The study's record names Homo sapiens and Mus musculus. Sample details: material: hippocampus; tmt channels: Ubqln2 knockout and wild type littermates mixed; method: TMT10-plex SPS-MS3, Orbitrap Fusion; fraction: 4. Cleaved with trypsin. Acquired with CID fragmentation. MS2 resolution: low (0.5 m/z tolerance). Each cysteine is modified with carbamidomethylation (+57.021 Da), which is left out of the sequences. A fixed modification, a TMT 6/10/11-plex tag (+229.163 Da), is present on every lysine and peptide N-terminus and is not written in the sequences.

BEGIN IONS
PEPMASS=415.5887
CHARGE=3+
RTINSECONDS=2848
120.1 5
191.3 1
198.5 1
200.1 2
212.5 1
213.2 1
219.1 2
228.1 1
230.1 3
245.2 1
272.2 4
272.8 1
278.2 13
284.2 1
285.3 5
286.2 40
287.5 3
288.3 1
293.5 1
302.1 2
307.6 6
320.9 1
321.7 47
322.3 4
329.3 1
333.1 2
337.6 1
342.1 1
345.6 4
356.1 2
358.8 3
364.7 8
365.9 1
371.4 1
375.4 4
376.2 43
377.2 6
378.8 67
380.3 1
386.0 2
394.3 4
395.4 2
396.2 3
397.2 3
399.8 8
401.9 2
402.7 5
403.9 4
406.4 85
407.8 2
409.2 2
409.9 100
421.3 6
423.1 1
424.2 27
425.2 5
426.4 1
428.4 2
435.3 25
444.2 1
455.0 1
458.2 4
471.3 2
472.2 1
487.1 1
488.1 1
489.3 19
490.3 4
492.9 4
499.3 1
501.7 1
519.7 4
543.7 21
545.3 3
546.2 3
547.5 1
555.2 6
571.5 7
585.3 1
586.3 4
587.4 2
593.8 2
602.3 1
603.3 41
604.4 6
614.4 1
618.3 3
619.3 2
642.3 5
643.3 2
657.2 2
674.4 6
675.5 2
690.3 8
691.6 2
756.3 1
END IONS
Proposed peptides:
- GHFANLK - 0.98
Matched intensity: 47%; Bonds covered: 5 of 6; Protein's organism: Mus musculus; Order taken from the database: G1-H2
Assignments: 376.2: y1; 489.3: y2; 603.3: y3; 674.4: y4; 424.2: b2; 286.2: b3(2+); 642.3: b4; 321.7: b4(2+); 378.8: b5(2+); 435.3: b6(2+); 586.3: y3-NH3; 396.2: a2; 120.1: imm(F); 377.2: y1 isotope; 425.2: b2 isotope; 490.3: y2 isotope; 587.4: y3-NH3 isotope; 604.4: y3 isotope; 643.3: b4 isotope; 675.5: y4 isotope